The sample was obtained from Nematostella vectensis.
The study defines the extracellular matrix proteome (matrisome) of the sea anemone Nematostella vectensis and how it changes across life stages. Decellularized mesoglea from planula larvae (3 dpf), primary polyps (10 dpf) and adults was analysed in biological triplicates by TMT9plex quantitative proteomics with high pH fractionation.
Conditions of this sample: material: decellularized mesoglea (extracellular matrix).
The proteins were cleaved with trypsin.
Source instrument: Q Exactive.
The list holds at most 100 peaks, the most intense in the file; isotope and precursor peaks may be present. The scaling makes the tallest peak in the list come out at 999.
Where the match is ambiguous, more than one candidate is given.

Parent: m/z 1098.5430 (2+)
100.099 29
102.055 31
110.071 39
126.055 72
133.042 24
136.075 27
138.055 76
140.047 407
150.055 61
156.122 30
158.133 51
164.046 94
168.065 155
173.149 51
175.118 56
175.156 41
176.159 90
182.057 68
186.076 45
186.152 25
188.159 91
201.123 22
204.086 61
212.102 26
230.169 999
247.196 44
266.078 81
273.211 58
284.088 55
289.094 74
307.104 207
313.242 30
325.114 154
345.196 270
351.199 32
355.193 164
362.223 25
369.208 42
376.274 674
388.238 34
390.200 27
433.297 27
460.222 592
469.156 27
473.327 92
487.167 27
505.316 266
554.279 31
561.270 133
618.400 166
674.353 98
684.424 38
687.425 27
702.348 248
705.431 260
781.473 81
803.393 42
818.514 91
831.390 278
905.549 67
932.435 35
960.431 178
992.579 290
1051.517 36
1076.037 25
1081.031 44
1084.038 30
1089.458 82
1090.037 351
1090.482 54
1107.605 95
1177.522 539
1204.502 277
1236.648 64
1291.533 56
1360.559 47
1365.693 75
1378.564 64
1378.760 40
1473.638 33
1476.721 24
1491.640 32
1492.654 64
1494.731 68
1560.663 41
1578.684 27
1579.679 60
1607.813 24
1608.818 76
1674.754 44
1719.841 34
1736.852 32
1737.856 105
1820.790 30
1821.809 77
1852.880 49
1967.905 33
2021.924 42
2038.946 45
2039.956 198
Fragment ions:
  376.274 y(1) +K[TMT6plex]
  505.316 y(2) +E
  618.400 y(3) +L
  705.431 y(4) +S
  818.514 y(5) +L
  905.549 y(6) +S
  992.579 y(7) +S
  1107.605 y(8) +D
  1236.648 y(9) +E
  1365.693 y(10) +E
  1494.731 y(11) +E
  1607.813 y(12) +I
  1736.852 y(13) +E
  345.196 b(1) +[TMT6plex]-D
  460.222 b(2) +D
  702.348 b(4) +EI
  831.390 b(5) +E
  960.431 b(6) +E
  1204.502 b(8) +ED
  1291.533 b(9) +S
  1378.564 b(10) +S
  1491.640 b(11) +L
  1578.684 b(12) +S
  1820.790 b(14) +LE
  687.425 y(4)-H2O
  1476.721 y(11)-H2O
  1719.841 y(13)-NH3
  1360.559 b(10)-H2O
  1473.638 b(11)-H2O
  1560.663 b(12)-H2O
  561.270 a(3)
  674.353 a(4)
  803.393 a(5)
  932.435 a(6)
  201.123 internal-SL
  102.055 imm(E)
  230.169 tag ion
Top hit: [TMT6plex]-DDEIEEEDSSLSLEK[TMT6plex]
Match confidence: almost certain, 99%
Formula: C86[13C]8H152N18[15N]2O39; Theoretical neutral mass: 2195.0735 Da; Bond coverage: 14 of 14; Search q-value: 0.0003; Taxon: Nematostella vectensis; Observed mass: 2195.071 Da; Order taken from the database: none